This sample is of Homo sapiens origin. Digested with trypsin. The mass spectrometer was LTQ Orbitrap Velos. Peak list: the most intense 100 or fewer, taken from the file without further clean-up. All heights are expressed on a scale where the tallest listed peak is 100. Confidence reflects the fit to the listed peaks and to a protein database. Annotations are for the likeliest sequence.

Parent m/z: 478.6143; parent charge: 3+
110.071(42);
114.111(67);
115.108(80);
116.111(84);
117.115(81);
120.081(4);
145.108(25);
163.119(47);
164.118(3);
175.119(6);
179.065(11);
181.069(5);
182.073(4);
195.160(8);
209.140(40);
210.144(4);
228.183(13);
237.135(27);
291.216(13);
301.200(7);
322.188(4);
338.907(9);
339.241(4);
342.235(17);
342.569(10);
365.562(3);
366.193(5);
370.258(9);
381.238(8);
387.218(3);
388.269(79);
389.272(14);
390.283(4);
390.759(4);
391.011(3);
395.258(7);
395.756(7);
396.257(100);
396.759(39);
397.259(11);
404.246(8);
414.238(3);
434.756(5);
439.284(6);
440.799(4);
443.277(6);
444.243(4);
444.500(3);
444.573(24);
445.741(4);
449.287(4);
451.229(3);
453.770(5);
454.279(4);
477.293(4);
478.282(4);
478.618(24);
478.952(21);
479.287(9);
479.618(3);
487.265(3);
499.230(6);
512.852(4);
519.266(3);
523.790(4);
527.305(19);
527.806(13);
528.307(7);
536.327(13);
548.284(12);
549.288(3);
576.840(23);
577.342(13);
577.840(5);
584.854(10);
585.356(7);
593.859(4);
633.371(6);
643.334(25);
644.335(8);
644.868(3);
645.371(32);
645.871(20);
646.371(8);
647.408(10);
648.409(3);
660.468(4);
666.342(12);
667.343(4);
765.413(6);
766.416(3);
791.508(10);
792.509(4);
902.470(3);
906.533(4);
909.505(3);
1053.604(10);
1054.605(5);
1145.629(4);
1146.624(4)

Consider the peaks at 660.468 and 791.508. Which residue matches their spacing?
The gap amounts to 131.040; the matching residue is methionine (M) at residue mass 131.040.

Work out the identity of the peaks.
110.071 [H immonium]; 114.111 [reporter ion]; 115.108 [reporter ion]; 116.111 [reporter ion]; 117.115 [reporter ion]; 120.081 [F immonium]; 145.108 [intact tag]; 291.216 [y_1+]; 370.258 [y_2-H2O+]; 381.238 [b_2+]; 388.269 [y_2+]; 389.272 [y_2+ isotope]; 396.257 [y_4++]; 396.759 [y_4++ isotope]; 397.259 [y_4++ 2nd isotope]; 453.770 [y_5++]; 478.618 [parent+++]; 478.952 [parent+++ isotope]; 479.287 [parent+++ 2nd isotope]; 479.618 [parent+++ 3rd isotope]; 523.790 [b_6++]; 527.305 [y_6++]; 527.806 [y_6++ isotope]; 528.307 [y_6++ 2nd isotope]; 576.840 [y_7++]; 577.342 [y_7++ isotope]; 577.840 [y_7++ 2nd isotope]; 643.334 [b_4+]; 644.335 [b_4+ isotope]; 660.468 [y_3+]; 666.342 [int. FDMK(itraq4)]; 667.343 [int. FDMK(itraq4) isotope]; 791.508 [y_4+]; 792.509 [y_4+ isotope]; 906.533 [y_5+]; 1053.604 [y_6+]; 1054.605 [y_6+ isotope]

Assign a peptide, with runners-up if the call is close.
* (itraq4)-HVFDMK(itraq4)PK(itraq4)	99%